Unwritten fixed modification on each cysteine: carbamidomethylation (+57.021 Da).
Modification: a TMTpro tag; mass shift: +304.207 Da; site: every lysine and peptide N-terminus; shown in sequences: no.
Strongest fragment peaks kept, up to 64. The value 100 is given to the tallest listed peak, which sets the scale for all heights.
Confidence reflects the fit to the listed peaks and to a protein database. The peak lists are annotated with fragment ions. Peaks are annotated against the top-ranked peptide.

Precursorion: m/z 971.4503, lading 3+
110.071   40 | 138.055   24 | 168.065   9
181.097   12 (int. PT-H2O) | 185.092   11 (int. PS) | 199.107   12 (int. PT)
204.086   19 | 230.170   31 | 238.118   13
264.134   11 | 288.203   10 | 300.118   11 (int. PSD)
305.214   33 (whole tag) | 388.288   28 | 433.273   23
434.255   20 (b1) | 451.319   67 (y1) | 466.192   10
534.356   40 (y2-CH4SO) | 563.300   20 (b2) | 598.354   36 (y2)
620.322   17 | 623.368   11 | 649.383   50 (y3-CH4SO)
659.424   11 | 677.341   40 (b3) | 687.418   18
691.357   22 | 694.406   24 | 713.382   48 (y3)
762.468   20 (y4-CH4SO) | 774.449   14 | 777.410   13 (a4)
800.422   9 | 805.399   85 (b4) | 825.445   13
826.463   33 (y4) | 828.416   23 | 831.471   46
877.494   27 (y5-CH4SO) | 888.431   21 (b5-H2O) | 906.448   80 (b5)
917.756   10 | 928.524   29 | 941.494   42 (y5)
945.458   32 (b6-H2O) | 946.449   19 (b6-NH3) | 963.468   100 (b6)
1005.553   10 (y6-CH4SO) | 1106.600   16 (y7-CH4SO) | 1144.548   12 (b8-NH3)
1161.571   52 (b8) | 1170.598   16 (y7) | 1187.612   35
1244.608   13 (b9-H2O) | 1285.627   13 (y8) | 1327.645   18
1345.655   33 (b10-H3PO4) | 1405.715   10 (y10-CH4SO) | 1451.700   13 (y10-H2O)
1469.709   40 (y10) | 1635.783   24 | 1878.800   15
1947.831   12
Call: EENQTGPTTT[Phospho]PSDTQDLDM[Oxidation]K
Certainty: more likely than not
Other candidates: EENQTGPTT[Phospho]TPSDTQDLDM[Oxidation]K - less likely; EENQTGPTTTPS[Phospho]DTQDLDM[Oxidation]K - less likely
Localization is not certain.
Measured neutral mass: 2911.329 Da

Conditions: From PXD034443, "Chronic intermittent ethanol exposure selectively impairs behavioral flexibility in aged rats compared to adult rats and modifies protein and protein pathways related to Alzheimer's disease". This sample is of Rattus norvegicus origin. Sample details: material: hippocampus; time: aged (70 weeks old at start); extract: phosphopeptide enrichment; tmt mix: ethanol gavage and water gavage rats; fraction: 11. Digested with trypsin. Acquisition instrument: Q Exactive HF.